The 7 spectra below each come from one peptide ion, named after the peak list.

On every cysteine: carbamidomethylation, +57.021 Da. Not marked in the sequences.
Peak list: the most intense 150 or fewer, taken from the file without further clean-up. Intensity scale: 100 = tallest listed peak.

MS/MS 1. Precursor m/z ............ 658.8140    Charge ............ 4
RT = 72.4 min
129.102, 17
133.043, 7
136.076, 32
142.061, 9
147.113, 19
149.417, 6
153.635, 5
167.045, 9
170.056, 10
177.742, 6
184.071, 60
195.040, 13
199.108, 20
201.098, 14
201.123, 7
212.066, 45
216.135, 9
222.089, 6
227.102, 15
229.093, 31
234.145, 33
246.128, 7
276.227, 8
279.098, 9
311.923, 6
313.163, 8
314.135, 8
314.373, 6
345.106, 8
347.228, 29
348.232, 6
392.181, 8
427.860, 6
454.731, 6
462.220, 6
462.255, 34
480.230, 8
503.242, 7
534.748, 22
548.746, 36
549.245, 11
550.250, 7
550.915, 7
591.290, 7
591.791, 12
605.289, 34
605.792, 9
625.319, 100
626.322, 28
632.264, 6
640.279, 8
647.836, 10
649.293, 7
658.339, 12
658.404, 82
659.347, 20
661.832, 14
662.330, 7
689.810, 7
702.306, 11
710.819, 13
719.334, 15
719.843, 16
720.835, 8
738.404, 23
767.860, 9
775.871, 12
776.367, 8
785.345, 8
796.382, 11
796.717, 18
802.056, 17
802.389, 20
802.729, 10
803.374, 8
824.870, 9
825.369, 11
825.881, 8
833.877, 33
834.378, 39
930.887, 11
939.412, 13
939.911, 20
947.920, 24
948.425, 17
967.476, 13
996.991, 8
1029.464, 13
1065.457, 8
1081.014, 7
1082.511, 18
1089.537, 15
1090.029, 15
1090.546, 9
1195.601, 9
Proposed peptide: NNPESVTREHCLIDNDIYDLSK [99%]
Peak labels: [(129.102, "y1-H2O"), (133.043, "C(cam) immonium"), (136.076, "Y immonium"), (147.113, "y1"), (199.108, "internal PE-CO"), (201.098, "a2"), (201.123, "internal VT"), (212.066, "b2-NH3"), (216.135, "y2-H2O"), (227.102, "internal PE"), (229.093, "b2"), (234.145, "y2"), (279.098, "internal YD"), (313.163, "y5²⁺"), (314.135, "internal PES"), (345.106, "internal DND"), (347.228, "y3"), (348.232, "y3 M+1"), (392.181, "internal DIY"), (462.255, "y4"), (625.319, "y5"), (626.322, "y5 M+1"), (710.819, "b12-NH3²⁺"), (719.334, "b12²⁺"), (738.404, "y6"), (775.871, "b13²⁺"), (776.367, "b13²⁺ M+1"), (802.056, "y20³⁺"), (802.389, "y20³⁺ M+1"), (802.729, "y20³⁺ M+2"), (803.374, "y13²⁺"), (824.870, "b14-NH3²⁺"), (825.369, "b14-NH3²⁺ M+1"), (939.412, "b16-NH3²⁺"), (939.911, "b16-NH3²⁺ M+1"), (947.920, "b16²⁺"), (948.425, "b16²⁺ M+1"), (967.476, "y8"), (1065.457, "y9-NH3"), (1081.014, "y18-NH3²⁺"), (1082.511, "y9"), (1089.537, "y18²⁺"), (1090.029, "y18²⁺ M+1"), (1195.601, "y10")]

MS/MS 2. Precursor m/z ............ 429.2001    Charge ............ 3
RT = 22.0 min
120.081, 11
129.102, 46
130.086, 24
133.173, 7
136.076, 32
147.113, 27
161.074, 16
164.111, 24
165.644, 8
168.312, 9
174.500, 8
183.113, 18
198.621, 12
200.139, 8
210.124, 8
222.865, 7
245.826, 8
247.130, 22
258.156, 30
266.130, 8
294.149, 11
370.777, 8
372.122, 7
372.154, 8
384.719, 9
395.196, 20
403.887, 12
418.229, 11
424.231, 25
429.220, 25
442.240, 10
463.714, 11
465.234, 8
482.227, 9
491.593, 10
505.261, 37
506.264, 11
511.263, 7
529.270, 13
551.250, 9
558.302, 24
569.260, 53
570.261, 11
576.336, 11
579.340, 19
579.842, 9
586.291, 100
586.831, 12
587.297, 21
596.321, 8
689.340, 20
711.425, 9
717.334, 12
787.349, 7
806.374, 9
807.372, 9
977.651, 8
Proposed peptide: RTPSSGMSSTM(+15.99)K [99%]
Peak labels: [(129.102, "y1-H2O"), (130.086, "y1-NH3"), (147.113, "y1"), (258.156, "b2"), (294.149, "y2"), (395.196, "y3"), (418.229, "y4-CH4SO"), (424.231, "b4-H2O"), (442.240, "b4"), (482.227, "y4"), (505.261, "y5-CH4SO"), (506.264, "y5-CH4SO M+1"), (511.263, "b5-H2O"), (529.270, "b5"), (551.250, "y5-H2O"), (558.302, "a6"), (569.260, "y5"), (570.261, "y5 M+1"), (586.291, "b6"), (587.297, "b6 M+1"), (689.340, "a7"), (717.334, "b7")]

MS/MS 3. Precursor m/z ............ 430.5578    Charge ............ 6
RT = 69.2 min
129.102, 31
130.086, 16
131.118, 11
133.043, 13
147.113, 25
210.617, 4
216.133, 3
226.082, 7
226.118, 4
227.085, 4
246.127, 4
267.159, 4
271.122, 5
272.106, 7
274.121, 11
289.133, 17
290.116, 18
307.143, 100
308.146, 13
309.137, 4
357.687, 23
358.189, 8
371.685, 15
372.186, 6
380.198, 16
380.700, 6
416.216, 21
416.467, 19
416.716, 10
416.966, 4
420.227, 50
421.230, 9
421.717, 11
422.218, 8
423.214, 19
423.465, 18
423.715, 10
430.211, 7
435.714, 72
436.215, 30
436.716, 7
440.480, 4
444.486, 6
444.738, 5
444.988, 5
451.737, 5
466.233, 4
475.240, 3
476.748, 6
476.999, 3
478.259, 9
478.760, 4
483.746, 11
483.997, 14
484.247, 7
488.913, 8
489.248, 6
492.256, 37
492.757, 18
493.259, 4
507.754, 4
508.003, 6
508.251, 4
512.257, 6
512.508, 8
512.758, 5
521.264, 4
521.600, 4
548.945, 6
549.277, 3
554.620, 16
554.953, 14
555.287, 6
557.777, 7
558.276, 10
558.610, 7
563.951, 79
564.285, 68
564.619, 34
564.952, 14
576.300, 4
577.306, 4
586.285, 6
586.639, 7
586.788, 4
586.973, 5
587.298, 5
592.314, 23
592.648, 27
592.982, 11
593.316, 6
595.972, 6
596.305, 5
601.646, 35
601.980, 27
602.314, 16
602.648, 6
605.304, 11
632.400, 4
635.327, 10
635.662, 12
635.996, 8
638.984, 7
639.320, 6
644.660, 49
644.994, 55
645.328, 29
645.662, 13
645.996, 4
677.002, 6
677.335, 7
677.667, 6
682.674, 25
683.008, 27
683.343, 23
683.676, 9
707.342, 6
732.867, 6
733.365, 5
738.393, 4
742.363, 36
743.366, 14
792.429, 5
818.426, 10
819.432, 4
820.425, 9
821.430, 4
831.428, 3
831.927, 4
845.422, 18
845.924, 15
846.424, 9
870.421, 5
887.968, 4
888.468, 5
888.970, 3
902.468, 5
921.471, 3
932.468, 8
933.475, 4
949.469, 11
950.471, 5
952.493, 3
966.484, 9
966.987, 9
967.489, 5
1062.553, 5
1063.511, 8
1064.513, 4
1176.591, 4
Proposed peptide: ADRVYHQLMGHRPQLENLLCK [99%]
Peak labels: [(129.102, "y1-H2O"), (130.086, "y1-NH3"), (133.043, "C(cam) immonium"), (147.113, "y1"), (210.617, "y3²⁺"), (226.118, "internal PQ"), (246.127, "internal LC-CO"), (267.159, "y4²⁺"), (274.121, "internal LC"), (289.133, "y2-H2O"), (290.116, "y2-NH3"), (307.143, "y2"), (308.146, "y2 M+1"), (371.685, "b6²⁺"), (372.186, "b6²⁺ M+1"), (420.227, "y3"), (421.230, "y3 M+1"), (430.211, "internal QLMG"), (435.714, "b7²⁺"), (436.215, "b7²⁺ M+1"), (436.716, "b7²⁺ M+2"), (483.746, "b8-NH3²⁺"), (484.247, "b8-NH3²⁺ M+1"), (488.913, "b12³⁺"), (489.248, "b12³⁺ M+1"), (492.256, "b8²⁺"), (492.757, "b8²⁺ M+1"), (493.259, "b8²⁺ M+2"), (521.264, "b13³⁺"), (521.600, "b13³⁺ M+1"), (557.777, "b9²⁺"), (563.951, "b14³⁺"), (564.285, "b14³⁺ M+1"), (564.619, "b14³⁺ M+2"), (564.952, "b14³⁺ M+3"), (577.306, "a5"), (586.285, "b10²⁺"), (586.788, "b10²⁺ M+1"), (587.298, "b5-H2O"), (601.646, "b15³⁺"), (601.980, "b15³⁺ M+1"), (602.314, "b15³⁺ M+2"), (602.648, "b15³⁺ M+3"), (605.304, "b5"), (644.660, "b16³⁺"), (644.994, "b16³⁺ M+1"), (645.328, "b16³⁺ M+2"), (645.662, "b16³⁺ M+3"), (682.674, "b17³⁺"), (683.008, "b17³⁺ M+1"), (683.343, "b17³⁺ M+2"), (683.676, "b17³⁺ M+3"), (732.867, "b12²⁺"), (733.365, "b12²⁺ M+1"), (742.363, "b6"), (743.366, "b6 M+1"), (845.422, "b14²⁺"), (845.924, "b14²⁺ M+1"), (846.424, "b14²⁺ M+2"), (870.421, "b7"), (966.484, "b16²⁺"), (966.987, "b16²⁺ M+1"), (967.489, "b16²⁺ M+2")]

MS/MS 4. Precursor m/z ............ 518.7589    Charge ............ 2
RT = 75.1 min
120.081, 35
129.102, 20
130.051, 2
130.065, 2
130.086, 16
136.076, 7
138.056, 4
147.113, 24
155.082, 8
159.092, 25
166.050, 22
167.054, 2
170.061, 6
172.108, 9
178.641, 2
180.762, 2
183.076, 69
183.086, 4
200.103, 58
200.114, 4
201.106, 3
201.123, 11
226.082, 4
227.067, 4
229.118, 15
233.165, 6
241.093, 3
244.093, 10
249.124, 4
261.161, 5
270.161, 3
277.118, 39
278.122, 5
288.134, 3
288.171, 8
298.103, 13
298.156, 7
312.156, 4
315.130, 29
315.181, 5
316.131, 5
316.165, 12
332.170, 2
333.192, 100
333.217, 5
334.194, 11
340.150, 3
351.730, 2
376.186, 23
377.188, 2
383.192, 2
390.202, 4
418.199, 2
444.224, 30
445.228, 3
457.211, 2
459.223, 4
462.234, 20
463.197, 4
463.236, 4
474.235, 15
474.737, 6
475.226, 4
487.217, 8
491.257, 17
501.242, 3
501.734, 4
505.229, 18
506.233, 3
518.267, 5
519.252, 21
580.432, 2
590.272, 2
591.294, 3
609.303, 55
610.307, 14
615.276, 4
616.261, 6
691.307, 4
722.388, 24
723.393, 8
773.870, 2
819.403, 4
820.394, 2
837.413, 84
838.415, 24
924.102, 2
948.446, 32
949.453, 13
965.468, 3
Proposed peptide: AQDIFEWK [99%]
Peak labels: [(120.081, "F immonium"), (129.102, "y1-H2O"), (130.086, "y1-NH3"), (147.113, "y1"), (159.092, "W immonium"), (172.108, "a2"), (183.076, "b2-NH3"), (200.103, "b2"), (201.106, "b2 M+1"), (201.123, "internal DI-CO"), (229.118, "internal DI"), (233.165, "internal IF-CO"), (244.093, "internal QD"), (249.124, "internal FE-CO"), (261.161, "internal IF"), (277.118, "internal FE"), (278.122, "internal FE M+1"), (288.134, "internal EW-CO"), (298.103, "b3-NH3"), (315.130, "b3"), (315.181, "y2-H2O"), (316.131, "internal EW"), (316.165, "y2-NH3"), (333.192, "y2"), (334.194, "y2 M+1"), (376.186, "internal DIF"), (377.188, "internal DIF M+1"), (390.202, "internal IFE"), (444.224, "y3-H2O"), (445.228, "y3-H2O M+1"), (462.234, "y3"), (463.197, "internal FEW"), (463.236, "y3 M+1"), (474.235, "y7-H2O²⁺"), (474.737, "y7-H2O²⁺ M+1"), (505.229, "internal DIFE"), (506.233, "internal DIFE M+1"), (591.294, "y4-H2O"), (609.303, "y4"), (610.307, "y4 M+1"), (722.388, "y5"), (723.393, "y5 M+1"), (819.403, "y6-H2O"), (820.394, "y6-NH3"), (837.413, "y6"), (838.415, "y6 M+1"), (948.446, "y7-NH3"), (949.453, "y7-NH3 M+1"), (965.468, "y7")]

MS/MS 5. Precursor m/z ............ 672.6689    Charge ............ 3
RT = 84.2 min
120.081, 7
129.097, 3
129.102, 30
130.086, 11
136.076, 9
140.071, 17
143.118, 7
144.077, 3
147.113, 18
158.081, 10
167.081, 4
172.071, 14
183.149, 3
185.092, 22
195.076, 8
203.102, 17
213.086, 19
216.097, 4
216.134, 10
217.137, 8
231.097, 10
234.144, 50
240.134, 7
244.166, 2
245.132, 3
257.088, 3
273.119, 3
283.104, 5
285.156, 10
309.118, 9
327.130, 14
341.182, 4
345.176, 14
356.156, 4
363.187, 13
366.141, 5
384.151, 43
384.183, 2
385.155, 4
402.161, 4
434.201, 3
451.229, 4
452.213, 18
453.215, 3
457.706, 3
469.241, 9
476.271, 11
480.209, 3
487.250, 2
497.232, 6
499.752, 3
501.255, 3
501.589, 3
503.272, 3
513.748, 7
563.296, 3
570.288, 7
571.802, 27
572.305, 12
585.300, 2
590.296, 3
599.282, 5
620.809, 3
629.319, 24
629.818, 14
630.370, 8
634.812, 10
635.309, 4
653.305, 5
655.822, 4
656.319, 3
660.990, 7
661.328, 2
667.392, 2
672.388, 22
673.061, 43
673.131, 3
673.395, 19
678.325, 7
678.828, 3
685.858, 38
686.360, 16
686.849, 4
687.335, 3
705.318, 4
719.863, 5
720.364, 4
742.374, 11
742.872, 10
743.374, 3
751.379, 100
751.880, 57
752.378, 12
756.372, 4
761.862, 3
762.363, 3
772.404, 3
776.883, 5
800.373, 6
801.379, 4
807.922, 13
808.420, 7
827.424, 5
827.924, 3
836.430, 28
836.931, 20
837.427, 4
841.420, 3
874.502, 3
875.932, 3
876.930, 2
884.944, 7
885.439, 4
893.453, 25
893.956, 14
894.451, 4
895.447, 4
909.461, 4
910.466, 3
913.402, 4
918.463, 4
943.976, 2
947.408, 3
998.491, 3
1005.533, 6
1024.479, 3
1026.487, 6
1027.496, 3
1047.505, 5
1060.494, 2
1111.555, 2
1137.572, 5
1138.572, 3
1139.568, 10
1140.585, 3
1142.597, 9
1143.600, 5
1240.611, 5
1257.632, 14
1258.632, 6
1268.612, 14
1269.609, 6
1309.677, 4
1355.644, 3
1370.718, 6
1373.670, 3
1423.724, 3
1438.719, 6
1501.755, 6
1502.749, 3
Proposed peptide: ETNGIMLDHMREIIESK [99%]
Peak labels: [(129.102, "y1-H2O"), (130.086, "y1-NH3"), (144.077, "internal NG-CO"), (147.113, "y1"), (172.071, "internal NG"), (203.102, "a2"), (213.086, "b2-H2O"), (216.097, "internal TN"), (216.134, "y2-H2O"), (217.137, "internal IM-CO"), (231.097, "b2"), (234.144, "y2"), (245.132, "internal IM"), (273.119, "internal TNG"), (285.156, "internal NGI"), (327.130, "b3-H2O"), (345.176, "y3-H2O"), (363.187, "y3"), (384.151, "b4-H2O"), (385.155, "b4-H2O M+1"), (402.161, "b4"), (476.271, "y4"), (497.232, "b5-H2O"), (503.272, "y8²⁺"), (571.802, "y9²⁺"), (572.305, "y9²⁺ M+1"), (629.319, "y10²⁺"), (629.818, "y10²⁺ M+1"), (685.858, "y11²⁺"), (686.360, "y11²⁺ M+1"), (705.318, "b12-H2O²⁺"), (742.374, "y12-H2O²⁺"), (742.872, "y12-H2O²⁺ M+1"), (743.374, "y12-H2O²⁺ M+2"), (751.379, "y12²⁺"), (751.880, "y12²⁺ M+1"), (752.378, "y12²⁺ M+2"), (761.862, "b13-H2O²⁺"), (762.363, "b13-H2O²⁺ M+1"), (807.922, "y13²⁺"), (808.420, "y13²⁺ M+1"), (836.430, "y14²⁺"), (836.931, "y14²⁺ M+1"), (837.427, "y14²⁺ M+2"), (874.502, "y7"), (884.944, "y15-NH3²⁺"), (885.439, "y15-NH3²⁺ M+1"), (893.453, "y15²⁺"), (893.956, "y15²⁺ M+1"), (894.451, "y15²⁺ M+2"), (943.976, "y16²⁺"), (1005.533, "y8"), (1142.597, "y9"), (1143.600, "y9 M+1"), (1257.632, "y10"), (1258.632, "y10 M+1"), (1370.718, "y11"), (1501.755, "y12"), (1502.749, "y12 M+1")]

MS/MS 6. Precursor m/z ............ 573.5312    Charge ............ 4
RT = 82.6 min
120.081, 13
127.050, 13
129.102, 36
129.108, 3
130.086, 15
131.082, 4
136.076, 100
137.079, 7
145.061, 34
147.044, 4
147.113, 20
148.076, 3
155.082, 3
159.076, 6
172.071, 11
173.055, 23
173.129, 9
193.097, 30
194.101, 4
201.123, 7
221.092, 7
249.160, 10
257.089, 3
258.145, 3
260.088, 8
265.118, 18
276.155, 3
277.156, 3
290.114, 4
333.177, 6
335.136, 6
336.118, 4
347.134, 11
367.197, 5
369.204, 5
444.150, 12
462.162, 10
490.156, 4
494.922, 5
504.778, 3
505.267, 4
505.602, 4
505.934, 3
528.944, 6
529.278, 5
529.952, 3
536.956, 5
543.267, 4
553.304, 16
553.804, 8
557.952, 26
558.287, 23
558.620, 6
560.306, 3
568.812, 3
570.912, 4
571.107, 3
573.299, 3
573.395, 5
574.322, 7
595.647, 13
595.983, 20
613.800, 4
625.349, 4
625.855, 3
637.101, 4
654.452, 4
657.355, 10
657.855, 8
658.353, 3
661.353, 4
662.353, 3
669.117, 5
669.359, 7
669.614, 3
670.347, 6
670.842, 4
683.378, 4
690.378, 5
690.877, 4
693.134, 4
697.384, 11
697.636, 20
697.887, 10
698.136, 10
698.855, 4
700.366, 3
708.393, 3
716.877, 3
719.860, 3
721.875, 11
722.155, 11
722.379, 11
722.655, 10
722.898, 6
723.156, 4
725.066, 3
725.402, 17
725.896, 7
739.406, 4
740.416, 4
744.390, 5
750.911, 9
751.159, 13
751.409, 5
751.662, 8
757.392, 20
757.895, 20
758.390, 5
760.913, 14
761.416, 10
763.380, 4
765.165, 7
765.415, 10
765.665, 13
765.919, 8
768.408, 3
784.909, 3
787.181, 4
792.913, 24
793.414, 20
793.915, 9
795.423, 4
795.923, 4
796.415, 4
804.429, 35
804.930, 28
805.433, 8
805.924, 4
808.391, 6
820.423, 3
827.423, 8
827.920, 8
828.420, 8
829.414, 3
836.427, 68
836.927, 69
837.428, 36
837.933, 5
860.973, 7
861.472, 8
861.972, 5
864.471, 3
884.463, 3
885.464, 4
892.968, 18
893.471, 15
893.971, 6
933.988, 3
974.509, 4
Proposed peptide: DGNGYISAAELRHVM(+15.99)TNLGEK [99%]
Peak labels: [(129.102, "y1-H2O"), (130.086, "y1-NH3"), (131.082, "internal SA-CO"), (136.076, "Y immonium"), (137.079, "Y immonium M+1"), (145.061, "a2"), (147.113, "y1"), (159.076, "internal SA"), (172.071, "internal GN"), (173.055, "b2"), (173.129, "internal IS-CO"), (193.097, "internal GY-CO"), (194.101, "internal GY-CO M+1"), (201.123, "internal IS"), (221.092, "internal GY"), (249.160, "internal YI-CO"), (258.145, "y2-H2O"), (276.155, "y2"), (277.156, "internal YI"), (333.177, "y3"), (335.136, "internal NGY"), (490.156, "b5-NH3"), (505.267, "y13³⁺"), (505.602, "y13³⁺ M+1"), (505.934, "y13³⁺ M+2"), (528.944, "y14³⁺"), (529.278, "y14³⁺ M+1"), (557.952, "y15³⁺"), (558.287, "y15³⁺ M+1"), (558.620, "y15³⁺ M+2"), (560.306, "y5"), (595.647, "y16³⁺"), (595.983, "y16³⁺ M+1"), (657.355, "y11²⁺"), (657.855, "y11²⁺ M+1"), (658.353, "y11²⁺ M+2"), (661.353, "y6"), (662.353, "y6 M+1"), (721.875, "y12²⁺"), (722.379, "y12²⁺ M+1"), (744.390, "y7-CH4SO"), (757.392, "y13²⁺"), (757.895, "y13²⁺ M+1"), (758.390, "y13²⁺ M+2"), (760.913, "y14-CH4SO²⁺"), (761.416, "y14-CH4SO²⁺ M+1"), (792.913, "y14²⁺"), (793.414, "y14²⁺ M+1"), (793.915, "y14²⁺ M+2"), (804.429, "y15-CH4SO²⁺"), (804.930, "y15-CH4SO²⁺ M+1"), (805.433, "y15-CH4SO²⁺ M+2"), (808.391, "y7"), (827.423, "y15-H2O²⁺"), (827.920, "y15-H2O²⁺ M+1"), (828.420, "y15-H2O²⁺ M+2"), (836.427, "y15²⁺"), (836.927, "y15²⁺ M+1"), (837.428, "y15²⁺ M+2"), (837.933, "y15²⁺ M+3"), (860.973, "y16-CH4SO²⁺"), (861.472, "y16-CH4SO²⁺ M+1"), (861.972, "y16-CH4SO²⁺ M+2"), (884.463, "y16-NH3²⁺"), (892.968, "y16²⁺"), (893.471, "y16²⁺ M+1"), (893.971, "y16²⁺ M+2"), (974.509, "y17²⁺")]

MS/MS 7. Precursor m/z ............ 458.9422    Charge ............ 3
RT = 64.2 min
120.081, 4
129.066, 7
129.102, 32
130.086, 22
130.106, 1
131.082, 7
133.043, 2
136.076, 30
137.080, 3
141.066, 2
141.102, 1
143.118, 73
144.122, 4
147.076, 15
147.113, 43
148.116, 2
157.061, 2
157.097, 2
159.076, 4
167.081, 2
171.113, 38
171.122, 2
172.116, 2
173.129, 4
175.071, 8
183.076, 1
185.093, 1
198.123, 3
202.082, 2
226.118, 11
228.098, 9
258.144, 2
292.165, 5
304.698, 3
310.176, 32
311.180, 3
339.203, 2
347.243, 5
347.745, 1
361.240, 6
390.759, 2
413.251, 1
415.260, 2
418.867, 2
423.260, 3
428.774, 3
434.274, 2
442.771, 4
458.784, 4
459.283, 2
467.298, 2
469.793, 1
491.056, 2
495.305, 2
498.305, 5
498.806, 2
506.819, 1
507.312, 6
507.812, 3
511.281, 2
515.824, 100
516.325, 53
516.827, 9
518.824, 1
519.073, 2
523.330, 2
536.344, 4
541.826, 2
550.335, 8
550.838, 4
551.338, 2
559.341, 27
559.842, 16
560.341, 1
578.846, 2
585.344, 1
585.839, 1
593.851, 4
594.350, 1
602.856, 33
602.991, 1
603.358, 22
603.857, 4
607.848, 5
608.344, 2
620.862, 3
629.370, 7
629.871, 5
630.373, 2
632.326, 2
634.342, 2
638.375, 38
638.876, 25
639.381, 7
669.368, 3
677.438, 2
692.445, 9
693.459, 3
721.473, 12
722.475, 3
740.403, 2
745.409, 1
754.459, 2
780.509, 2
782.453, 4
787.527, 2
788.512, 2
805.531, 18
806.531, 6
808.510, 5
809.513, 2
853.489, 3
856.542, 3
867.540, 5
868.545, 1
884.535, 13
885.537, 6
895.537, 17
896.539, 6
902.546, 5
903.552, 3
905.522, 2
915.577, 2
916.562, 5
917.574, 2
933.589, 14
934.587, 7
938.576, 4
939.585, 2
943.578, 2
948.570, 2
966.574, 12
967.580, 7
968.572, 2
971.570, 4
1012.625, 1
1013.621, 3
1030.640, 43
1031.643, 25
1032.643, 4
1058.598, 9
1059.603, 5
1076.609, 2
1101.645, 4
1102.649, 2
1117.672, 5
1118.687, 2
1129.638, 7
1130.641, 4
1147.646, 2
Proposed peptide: VASSPQLRLLYK [99%]
Peak labels: [(129.102, "y1-H2O"), (130.086, "y1-NH3"), (130.106, "y1-H2O M+1"), (131.082, "internal AS-CO"), (136.076, "Y immonium"), (137.080, "Y immonium M+1"), (141.066, "internal AS-H2O"), (143.118, "a2"), (144.122, "a2 M+1"), (147.076, "y2-NH3²⁺"), (147.113, "y1"), (148.116, "y1 M+1"), (157.061, "internal SS-H2O"), (157.097, "internal SP-CO"), (159.076, "internal AS"), (167.081, "internal SP-H2O"), (171.113, "b2"), (172.116, "b2 M+1"), (175.071, "internal SS"), (185.093, "internal SP"), (198.123, "internal PQ-CO"), (226.118, "internal PQ"), (258.144, "b3"), (292.165, "y2-H2O"), (310.176, "y2"), (311.180, "y2 M+1"), (339.203, "internal PQL"), (423.260, "y3"), (467.298, "y7²⁺"), (495.305, "internal PQLR"), (507.312, "y8-NH3²⁺"), (507.812, "y8-NH3²⁺ M+1"), (515.824, "y8²⁺"), (516.325, "y8²⁺ M+1"), (516.827, "y8²⁺ M+2"), (536.344, "y4"), (550.335, "y9-H2O²⁺"), (550.838, "y9-H2O²⁺ M+1"), (551.338, "y9-H2O²⁺ M+2"), (559.341, "y9²⁺"), (559.842, "y9²⁺ M+1"), (560.341, "y9²⁺ M+2"), (593.851, "y10-H2O²⁺"), (594.350, "y10-H2O²⁺ M+1"), (602.856, "y10²⁺"), (603.358, "y10²⁺ M+1"), (603.857, "y10²⁺ M+2"), (629.370, "y11-H2O²⁺"), (629.871, "y11-H2O²⁺ M+1"), (630.373, "y11-H2O²⁺ M+2"), (638.375, "y11²⁺"), (638.876, "y11²⁺ M+1"), (639.381, "y11²⁺ M+2"), (692.445, "y5"), (721.473, "internal PQLRLL"), (722.475, "internal PQLRLL M+1"), (805.531, "y6"), (806.531, "y6 M+1"), (916.562, "y7-NH3"), (917.574, "y7-NH3 M+1"), (933.589, "y7"), (934.587, "y7 M+1"), (1013.621, "y8-NH3"), (1030.640, "y8"), (1031.643, "y8 M+1"), (1032.643, "y8 M+2"), (1117.672, "y9")]

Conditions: Peptides were produced with trypsin as the protease. Mass spectrometer Orbitrap Exploris 480, fragmentation HCD.